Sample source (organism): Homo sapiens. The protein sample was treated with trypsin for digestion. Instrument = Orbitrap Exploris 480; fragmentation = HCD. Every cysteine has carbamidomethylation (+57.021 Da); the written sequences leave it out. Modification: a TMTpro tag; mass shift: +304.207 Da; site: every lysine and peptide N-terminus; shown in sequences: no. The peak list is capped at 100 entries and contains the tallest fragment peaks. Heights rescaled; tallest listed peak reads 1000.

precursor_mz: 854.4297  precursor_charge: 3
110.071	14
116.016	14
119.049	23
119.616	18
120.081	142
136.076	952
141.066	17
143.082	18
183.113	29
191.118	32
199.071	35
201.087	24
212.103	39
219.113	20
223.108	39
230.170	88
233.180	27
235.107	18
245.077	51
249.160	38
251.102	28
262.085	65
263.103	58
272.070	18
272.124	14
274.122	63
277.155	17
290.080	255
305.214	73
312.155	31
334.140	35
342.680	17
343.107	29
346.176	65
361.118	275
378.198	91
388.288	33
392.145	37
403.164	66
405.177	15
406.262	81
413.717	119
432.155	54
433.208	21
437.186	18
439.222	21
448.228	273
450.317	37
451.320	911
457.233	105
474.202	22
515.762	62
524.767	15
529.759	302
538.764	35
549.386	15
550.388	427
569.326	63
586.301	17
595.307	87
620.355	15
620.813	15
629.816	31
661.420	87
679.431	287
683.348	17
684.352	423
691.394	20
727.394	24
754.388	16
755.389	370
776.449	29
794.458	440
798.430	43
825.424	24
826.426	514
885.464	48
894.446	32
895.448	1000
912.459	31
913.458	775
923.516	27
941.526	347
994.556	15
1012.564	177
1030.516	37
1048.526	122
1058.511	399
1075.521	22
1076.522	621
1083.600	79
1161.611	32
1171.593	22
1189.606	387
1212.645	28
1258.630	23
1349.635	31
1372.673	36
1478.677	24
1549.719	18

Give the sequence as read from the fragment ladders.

The precursor m/z of 854.4297 at charge 3+ translates to a neutral mass of 2560.267 Da.

y fragments, read from the C-terminus, starting with one water and one proton (19.018):
y1 451.320: +432.302 = K(+304.21)
y2 550.388: +99.068 = V
y3 679.431: +129.043 = E
y4 794.458: +115.027 = D
y5 941.526: +147.068 = F
y6 1012.564: +71.038 = A
y7 1083.600: +71.036 = A
y8 1212.645: +129.045 = E
y9 1372.673: +160.028 = C(+57.02)
The gap from the last y ion to the whole peptide (MH+) is 1188.60, which corresponds to unidentified residues

b series | from N-terminus | start H+ (1.007):
b1 406.262: +405.255 = T with the terminal +304.21
b2 569.326: +163.064 = Y
b3 684.352: +115.026 = D
b4 755.389: +71.037 = A
b5 826.426: +71.037 = A
b6 913.458: +87.032 = S
b7 1076.522: +163.064 = Y
b8 1189.606: +113.084 = L/I
b9 1349.635: +160.029 = C(+57.02)
b10 1478.677: +129.042 = E
b11 1549.719: +71.042 = A

The assignment is TYDAASYICEAAFDEVK, and calculation gives its mass as 2560.265 Da. The ladders do not distinguish L from I.

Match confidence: confident
Annotated peaks: y1 = 451.320 | y2 = 550.388 | y3 = 679.431 | y4 = 794.458 | y5 = 941.526 | y6 = 1012.564 | y7 = 1083.600 | y8 = 1212.645 | y9 = 1372.673 | b1 = 406.262 | b2 = 569.326 | b3 = 684.352 | b4 = 755.389 | b5 = 826.426 | b6 = 913.458 | b7 = 1076.522 | b8 = 1189.606 | b9 = 1349.635 | b10 = 1478.677 | b11 = 1549.719 | y3-H2O = 661.420 | y4-H2O = 776.449 | y5-H2O = 923.516 | y6-H2O = 994.556 | b6-H2O = 895.448 | b7-H2O = 1058.511 | b8-H2O = 1171.593 | a4 = 727.394 | a5 = 798.430 | a6 = 885.464 | a7 = 1048.526 | a8 = 1161.611 | int. AA = 143.082 | int. AF-CO = 191.118 | int. EA = 201.087 | int. AF = 219.113 | int. SY-CO = 223.108 | int. FD-CO = 235.107 | int. DE = 245.077 | int. YI-CO = 249.160 | int. SY = 251.102 | int. CE-CO = 262.085 | int. FD = 263.103 | int. CE-H2O = 272.070 | int. EAA = 272.124 | int. IC = 274.122 | int. YI = 277.155 | int. CE = 290.080 | int. AFD = 334.140 | int. CEA-H2O = 343.107 | int. CEA = 361.118 | int. FDE = 392.145 | int. ICE = 403.164 | int. AAFD = 405.177 | int. CEAA = 432.155 | int. YIC = 437.186 | int. ICEA = 474.202 | imm(F) = 120.081 | imm(Y) = 136.076 | intact tag = 305.214